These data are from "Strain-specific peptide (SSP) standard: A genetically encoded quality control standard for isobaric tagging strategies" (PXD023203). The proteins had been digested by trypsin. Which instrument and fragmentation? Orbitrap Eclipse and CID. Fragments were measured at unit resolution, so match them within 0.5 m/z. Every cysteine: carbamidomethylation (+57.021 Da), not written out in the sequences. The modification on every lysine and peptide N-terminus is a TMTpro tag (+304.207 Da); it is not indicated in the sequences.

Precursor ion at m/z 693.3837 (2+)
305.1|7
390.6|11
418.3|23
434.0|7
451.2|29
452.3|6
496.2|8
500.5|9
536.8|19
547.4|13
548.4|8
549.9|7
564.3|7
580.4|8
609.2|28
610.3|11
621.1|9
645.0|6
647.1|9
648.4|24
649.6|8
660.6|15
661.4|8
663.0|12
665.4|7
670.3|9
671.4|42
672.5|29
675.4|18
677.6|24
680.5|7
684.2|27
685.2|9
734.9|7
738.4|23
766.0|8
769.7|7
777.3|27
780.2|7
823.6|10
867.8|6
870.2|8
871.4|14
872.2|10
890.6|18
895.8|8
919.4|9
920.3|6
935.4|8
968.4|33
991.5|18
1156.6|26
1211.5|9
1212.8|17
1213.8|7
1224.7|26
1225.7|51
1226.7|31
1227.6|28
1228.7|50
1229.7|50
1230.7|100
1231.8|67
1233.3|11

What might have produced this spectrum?
1. LTEEITYGR	very strong, 99%

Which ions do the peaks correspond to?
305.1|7 y5++
390.6|11 n/a
418.3|23 b1
434.0|7 n/a
451.2|29 n/a
452.3|6 n/a
496.2|8 y4
500.5|9 n/a
536.8|19 n/a
547.4|13 n/a
548.4|8 n/a
549.9|7 n/a
564.3|7 n/a
580.4|8 n/a
609.2|28 y5
610.3|11 y5 13C
621.1|9 n/a
645.0|6 n/a
647.1|9 n/a
648.4|24 b3
649.6|8 b3 13C
660.6|15 n/a
661.4|8 n/a
663.0|12 n/a
665.4|7 n/a
670.3|9 n/a
671.4|42 n/a
672.5|29 n/a
675.4|18 n/a
677.6|24 n/a
680.5|7 n/a
684.2|27 p-H2O++
685.2|9 n/a
734.9|7 n/a
738.4|23 y6
766.0|8 n/a
769.7|7 n/a
777.3|27 b4
780.2|7 n/a
823.6|10 n/a
867.8|6 n/a
870.2|8 n/a
871.4|14 n/a
872.2|10 n/a
890.6|18 b5
895.8|8 n/a
919.4|9 n/a
920.3|6 n/a
935.4|8 n/a
968.4|33 y8
991.5|18 b6
1156.6|26 n/a
1211.5|9 b8
1212.8|17 n/a
1213.8|7 n/a
1224.7|26 n/a
1225.7|51 n/a
1226.7|31 n/a
1227.6|28 n/a
1228.7|50 n/a
1229.7|50 n/a
1230.7|100 n/a
1231.8|67 n/a
1233.3|11 n/a